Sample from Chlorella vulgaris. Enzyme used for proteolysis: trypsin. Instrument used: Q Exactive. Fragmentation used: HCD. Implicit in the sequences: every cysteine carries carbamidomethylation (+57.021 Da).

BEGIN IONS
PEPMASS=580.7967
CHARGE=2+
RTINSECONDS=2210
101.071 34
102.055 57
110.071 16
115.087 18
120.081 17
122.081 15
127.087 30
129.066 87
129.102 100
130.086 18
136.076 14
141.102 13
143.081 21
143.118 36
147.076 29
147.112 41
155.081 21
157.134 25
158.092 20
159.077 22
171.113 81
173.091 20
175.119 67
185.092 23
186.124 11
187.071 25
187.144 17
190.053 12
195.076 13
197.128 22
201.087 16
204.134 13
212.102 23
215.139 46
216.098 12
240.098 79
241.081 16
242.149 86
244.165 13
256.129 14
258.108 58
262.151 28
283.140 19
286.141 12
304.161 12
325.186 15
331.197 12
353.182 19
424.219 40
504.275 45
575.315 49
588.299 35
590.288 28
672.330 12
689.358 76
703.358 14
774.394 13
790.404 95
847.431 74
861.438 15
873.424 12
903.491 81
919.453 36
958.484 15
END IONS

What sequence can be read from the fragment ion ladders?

Precursor m/z 580.7967 at 2+ works out to 1159.579 Da neutral mass.

Series: y; read from: C-terminus; start: water plus a proton (19.018):
y1 175.119: +156.101 = R
y2 304.161: +129.042 = E
y4 504.275: +200.114 = a gap that may be L/I + S, or T + V (this step gives no order)
y5 575.315: +71.040 = A
y6 689.358: +114.043 = N
y7 790.404: +101.046 = T
y8 903.491: +113.087 = L/I
Mass difference, last y ion to MH+: 257.10 = a gap that may be C(+57.02) + P, or E + Q (this step gives no order)

The steps fix [257.10]LTNA[200.114]ER, where a mass stands for residues that they leave open. Read L as L or I.

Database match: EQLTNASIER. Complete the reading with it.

EQ weighs 257.101, for the gap of 257.10.
SI weighs 200.116, for the gap of 200.114.
Its calculated mass is 1159.583 Da, and the precursor gives 1159.579.

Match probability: 99%
Ions assigned: 175.12 y1 +R | 304.16 y2 +E | 504.28 y4 +SI | 575.32 y5 +A | 689.36 y6 +N | 790.40 y7 +T | 903.49 y8 +L | 258.11 b2 +EQ | 158.09 y1-NH3 | 672.33 y6-NH3 | 240.10 b2-H2O | 241.08 b2-NH3 | 353.18 b3-H2O | 102.06 a1 | 101.07 imm(Q)